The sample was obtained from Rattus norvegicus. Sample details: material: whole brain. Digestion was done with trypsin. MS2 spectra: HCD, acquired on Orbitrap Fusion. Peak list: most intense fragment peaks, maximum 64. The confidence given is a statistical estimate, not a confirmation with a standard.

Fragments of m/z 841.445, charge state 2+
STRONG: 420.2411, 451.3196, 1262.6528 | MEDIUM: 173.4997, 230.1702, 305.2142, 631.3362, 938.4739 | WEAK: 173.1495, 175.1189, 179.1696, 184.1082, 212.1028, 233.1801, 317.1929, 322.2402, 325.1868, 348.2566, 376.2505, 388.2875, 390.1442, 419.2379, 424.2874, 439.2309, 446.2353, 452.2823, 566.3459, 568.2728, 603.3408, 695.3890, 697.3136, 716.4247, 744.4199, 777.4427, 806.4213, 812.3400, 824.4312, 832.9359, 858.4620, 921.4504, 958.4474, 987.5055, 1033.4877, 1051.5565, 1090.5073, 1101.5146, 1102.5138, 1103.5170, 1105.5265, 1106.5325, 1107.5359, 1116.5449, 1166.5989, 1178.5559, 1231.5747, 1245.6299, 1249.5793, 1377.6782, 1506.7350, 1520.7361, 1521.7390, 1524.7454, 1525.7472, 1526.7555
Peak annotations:
y1: 451.3196
y2: 566.3459
y3: 695.3890
y4: 824.4312
y5: 938.4739
y6: 1051.5565
y8: 1262.6528
b1: 420.2411
b3: 631.3362
b4: 744.4199
b5: 858.4620
b6: 987.5055
b7: 1116.5449
b8: 1231.5747
y4-H2O: 806.4213
y5-NH3: 921.4504
y8-NH3: 1245.6299
a3: 603.3408
a4: 716.4247
prec-NH3^2: 832.9359
internal PN-CO: 184.1082
internal PN: 212.1028
internal PNL: 325.1868
internal PNLN: 439.2309
internal PNLNE: 568.2728
internal PNLNEE: 697.3136
whole tag: 305.2142
What it could be: {"[TMTpro]-DPNLNEEDK[TMTpro]": 0.99}
PTMs: a TMTpro tag on the N-terminus and a TMTpro tag on K9 | Calculated mass: 1680.8816 Da | Explained intensity: 64%